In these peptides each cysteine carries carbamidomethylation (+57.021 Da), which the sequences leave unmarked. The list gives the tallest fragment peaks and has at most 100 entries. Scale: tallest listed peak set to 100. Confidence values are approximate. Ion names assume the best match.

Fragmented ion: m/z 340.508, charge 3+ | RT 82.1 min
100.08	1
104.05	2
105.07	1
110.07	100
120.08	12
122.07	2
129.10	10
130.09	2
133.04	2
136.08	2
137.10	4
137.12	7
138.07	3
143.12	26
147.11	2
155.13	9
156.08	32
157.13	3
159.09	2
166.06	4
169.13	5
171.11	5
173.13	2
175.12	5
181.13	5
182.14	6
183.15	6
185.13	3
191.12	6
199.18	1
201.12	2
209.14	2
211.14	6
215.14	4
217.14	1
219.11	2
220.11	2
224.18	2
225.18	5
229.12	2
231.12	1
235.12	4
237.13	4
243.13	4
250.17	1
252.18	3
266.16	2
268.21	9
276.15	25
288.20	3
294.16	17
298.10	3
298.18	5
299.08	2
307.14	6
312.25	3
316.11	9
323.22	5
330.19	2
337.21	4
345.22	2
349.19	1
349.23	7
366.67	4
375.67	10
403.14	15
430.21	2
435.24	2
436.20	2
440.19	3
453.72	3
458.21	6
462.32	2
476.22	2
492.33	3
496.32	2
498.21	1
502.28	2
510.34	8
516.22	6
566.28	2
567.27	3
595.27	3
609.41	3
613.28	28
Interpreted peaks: 156.08 [y1]; 316.11 [y2]; 403.14 [y3]; 516.22 [y4]; 613.28 [y5]; 307.14 [y5^2]; 375.67 [y6^2]; 453.72 [y8^2]; 171.11 [b2]; 138.07 [y1-18]; 298.10 [y2-18]; 498.21 [y4-18]; 595.27 [y5-18]; 366.67 [y6-18^2]; 143.12 [a2]; 173.13 [internal-LS-28]; 183.15 [internal-PL-28]; 201.12 [internal-LS]; 209.14 [internal-VH-28]; 211.14 [internal-PL]; 235.12 [internal-HP]; 237.13 [internal-VH]; 294.16 [internal-GVH]; 298.18 [internal-PLS]; 435.24 [internal-HPLS]; 458.21 [internal-PLSC]; 110.07 [imm. H]; 133.04 [imm. C(cam)]
Sequence: LGVHPLSCH - near certain
Formula: C44H70N14O12S
Protein's organism: Homo sapiens

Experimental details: Organism: Homo sapiens. The sample: material: formalin-fixed paraffin-embedded tumor tissue; clinical group: diffuse large B-cell lymphoma; mixed: patient tumor and super-SILAC cell line standard; extract: tryptic peptides, strong anion exchange fractionation. The spectra were recorded with HCD fragmentation.